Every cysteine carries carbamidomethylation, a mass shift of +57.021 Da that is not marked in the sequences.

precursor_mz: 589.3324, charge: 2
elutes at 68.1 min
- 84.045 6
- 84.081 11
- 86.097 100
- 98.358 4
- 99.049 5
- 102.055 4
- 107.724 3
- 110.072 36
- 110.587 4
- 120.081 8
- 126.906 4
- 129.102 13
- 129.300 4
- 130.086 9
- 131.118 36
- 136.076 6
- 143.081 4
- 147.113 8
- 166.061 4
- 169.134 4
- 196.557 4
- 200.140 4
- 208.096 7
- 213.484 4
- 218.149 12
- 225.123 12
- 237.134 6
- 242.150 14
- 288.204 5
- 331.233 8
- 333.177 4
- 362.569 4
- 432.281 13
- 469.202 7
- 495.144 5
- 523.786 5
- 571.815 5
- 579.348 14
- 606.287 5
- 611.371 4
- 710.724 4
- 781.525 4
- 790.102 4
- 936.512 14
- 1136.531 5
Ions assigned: 84.045 is immonium Q-NH3; 84.081 is immonium K-NH3; 86.097 is immonium L/I; 120.081 is immonium F; 129.102 is y1-H2O; 130.086 is y1-NH3; 147.113 is y1; 200.140 is y2-H2O; 218.149 is y2; 225.123 is b2-NH3; 242.150 is b2; 331.233 is y3; 432.281 is y4; 523.786 is y10-H2O(2+); 579.348 is y5; 936.512 is y9
Potential peptides: {"LQGSNVFTIAK": "secure"}
Modifications: none
Matched intensity: 56%
Bonds covered: 6 of 10
Species: Sparus aurata
Neutral mass: 1176.650 Da
Order taken from the database: L1-Q2, G3-V6

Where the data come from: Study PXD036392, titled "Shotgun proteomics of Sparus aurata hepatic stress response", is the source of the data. Sample organism: Sparus aurata. Sample conditions: material: liver; trial: overcrowding; time: 54 days. Digest: trypsin. The peptides were measured on Q Exactive.